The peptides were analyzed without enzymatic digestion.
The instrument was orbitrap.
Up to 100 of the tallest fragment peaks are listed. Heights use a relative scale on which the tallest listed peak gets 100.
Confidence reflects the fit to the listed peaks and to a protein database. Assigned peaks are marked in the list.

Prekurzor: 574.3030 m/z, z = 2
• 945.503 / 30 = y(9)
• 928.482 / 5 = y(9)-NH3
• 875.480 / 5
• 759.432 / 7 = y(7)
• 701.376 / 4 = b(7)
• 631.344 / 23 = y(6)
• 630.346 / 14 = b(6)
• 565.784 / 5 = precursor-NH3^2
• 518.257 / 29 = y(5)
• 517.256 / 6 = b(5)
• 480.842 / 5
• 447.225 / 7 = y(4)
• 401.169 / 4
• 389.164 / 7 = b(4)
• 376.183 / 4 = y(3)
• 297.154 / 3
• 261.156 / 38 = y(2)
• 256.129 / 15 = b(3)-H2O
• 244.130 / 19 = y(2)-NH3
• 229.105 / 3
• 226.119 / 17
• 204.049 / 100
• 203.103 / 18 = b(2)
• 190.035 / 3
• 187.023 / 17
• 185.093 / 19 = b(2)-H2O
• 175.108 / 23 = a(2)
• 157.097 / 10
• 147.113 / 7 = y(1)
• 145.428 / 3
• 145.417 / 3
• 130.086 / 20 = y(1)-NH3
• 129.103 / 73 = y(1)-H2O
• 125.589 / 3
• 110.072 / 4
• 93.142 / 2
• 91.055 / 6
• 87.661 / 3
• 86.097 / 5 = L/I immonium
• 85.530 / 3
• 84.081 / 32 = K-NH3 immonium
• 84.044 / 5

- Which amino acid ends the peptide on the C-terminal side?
  The residue is lysine (K).

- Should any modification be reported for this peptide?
  No.

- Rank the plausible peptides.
  TTADKIAADNK (confidence 99%)